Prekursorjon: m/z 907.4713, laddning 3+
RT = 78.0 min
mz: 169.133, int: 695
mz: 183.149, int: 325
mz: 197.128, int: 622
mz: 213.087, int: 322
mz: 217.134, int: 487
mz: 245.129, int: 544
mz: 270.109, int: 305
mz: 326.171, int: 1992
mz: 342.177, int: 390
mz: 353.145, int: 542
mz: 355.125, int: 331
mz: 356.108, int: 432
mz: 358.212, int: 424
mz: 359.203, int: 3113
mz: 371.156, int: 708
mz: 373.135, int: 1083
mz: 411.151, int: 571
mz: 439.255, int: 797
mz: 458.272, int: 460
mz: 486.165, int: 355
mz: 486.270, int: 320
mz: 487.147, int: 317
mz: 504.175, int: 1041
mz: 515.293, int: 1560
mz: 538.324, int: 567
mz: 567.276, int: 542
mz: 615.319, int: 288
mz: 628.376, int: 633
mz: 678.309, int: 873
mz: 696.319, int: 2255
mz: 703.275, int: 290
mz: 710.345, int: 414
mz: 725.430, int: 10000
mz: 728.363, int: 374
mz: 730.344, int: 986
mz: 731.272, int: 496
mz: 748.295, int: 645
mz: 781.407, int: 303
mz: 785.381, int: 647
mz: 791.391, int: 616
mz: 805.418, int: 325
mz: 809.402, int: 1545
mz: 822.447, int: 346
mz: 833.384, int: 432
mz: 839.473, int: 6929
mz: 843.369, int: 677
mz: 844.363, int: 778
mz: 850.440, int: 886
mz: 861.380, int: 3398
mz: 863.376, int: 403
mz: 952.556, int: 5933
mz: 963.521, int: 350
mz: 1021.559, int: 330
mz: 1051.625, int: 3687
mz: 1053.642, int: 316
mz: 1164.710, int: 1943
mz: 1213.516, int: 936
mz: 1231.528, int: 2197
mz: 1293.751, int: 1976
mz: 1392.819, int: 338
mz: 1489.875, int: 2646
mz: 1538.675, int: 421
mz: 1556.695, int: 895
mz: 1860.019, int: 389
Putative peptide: QEDMPFLPDGTPVEIVLNPLGVPSR
Confidence: almost certain
Next best: -
Calculated mass: 2719.3891 Da
Precursor mass error: +1.1 ppm
Intensity explained: 82%
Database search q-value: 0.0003
Assignments:
mz: 169.133, int: 695 [int. PV-CO]
mz: 183.149, int: 325 [n/a]
mz: 197.128, int: 622 [int. PV]
mz: 213.087, int: 322 [int. PD]
mz: 217.134, int: 487 [int. PF-CO]
mz: 245.129, int: 544 [int. PF]
mz: 270.109, int: 305 [int. PDG]
mz: 326.171, int: 1992 [int. LPD]
mz: 342.177, int: 390 [y3-NH3+]
mz: 353.145, int: 542 [n/a]
mz: 355.125, int: 331 [b3-H2O+]
mz: 356.108, int: 432 [b3-NH3+]
mz: 358.212, int: 424 [int. PFL]
mz: 359.203, int: 3113 [y3+]
mz: 371.156, int: 708 [int. PDGT]
mz: 373.135, int: 1083 [b3+]
mz: 411.151, int: 571 [n/a]
mz: 439.255, int: 797 [int. PVEI]
mz: 458.272, int: 460 [y4+]
mz: 486.165, int: 355 [b4-H2O+]
mz: 486.270, int: 320 [n/a]
mz: 487.147, int: 317 [b4-NH3+]
mz: 504.175, int: 1041 [b4+]
mz: 515.293, int: 1560 [y5+]
mz: 538.324, int: 567 [int. PVEIV]
mz: 567.276, int: 542 [int. PDGTPV]
mz: 615.319, int: 288 [n/a]
mz: 628.376, int: 633 [y6+]
mz: 678.309, int: 873 [n/a]
mz: 696.319, int: 2255 [n/a]
mz: 703.275, int: 290 [n/a]
mz: 710.345, int: 414 [n/a]
mz: 725.430, int: 10000 [y7+]
mz: 728.363, int: 374 [n/a]
mz: 730.344, int: 986 [n/a]
mz: 731.272, int: 496 [b6-NH3+]
mz: 748.295, int: 645 [b6+]
mz: 781.407, int: 303 [n/a]
mz: 785.381, int: 647 [n/a]
mz: 791.391, int: 616 [n/a]
mz: 805.418, int: 325 [n/a]
mz: 809.402, int: 1545 [n/a]
mz: 822.447, int: 346 [y8-NH3+]
mz: 833.384, int: 432 [a7+]
mz: 839.473, int: 6929 [y8+]
mz: 843.369, int: 677 [b7-H2O+]
mz: 844.363, int: 778 [n/a]
mz: 850.440, int: 886 [n/a]
mz: 861.380, int: 3398 [b7+]
mz: 863.376, int: 403 [n/a]
mz: 952.556, int: 5933 [y9+]
mz: 963.521, int: 350 [n/a]
mz: 1021.559, int: 330 [n/a]
mz: 1051.625, int: 3687 [y10+]
mz: 1053.642, int: 316 [n/a]
mz: 1164.710, int: 1943 [y11+]
mz: 1213.516, int: 936 [b11-H2O+]
mz: 1231.528, int: 2197 [b11+]
mz: 1293.751, int: 1976 [y12+]
mz: 1392.819, int: 338 [y13+]
mz: 1489.875, int: 2646 [y14+]
mz: 1538.675, int: 421 [b14-H2O+]
mz: 1556.695, int: 895 [b14+]
mz: 1860.019, int: 389 [y18+]

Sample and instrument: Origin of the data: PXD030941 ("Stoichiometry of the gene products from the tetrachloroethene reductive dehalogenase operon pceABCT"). Digestion protease: trypsin. Measured on Orbitrap Exploris 480.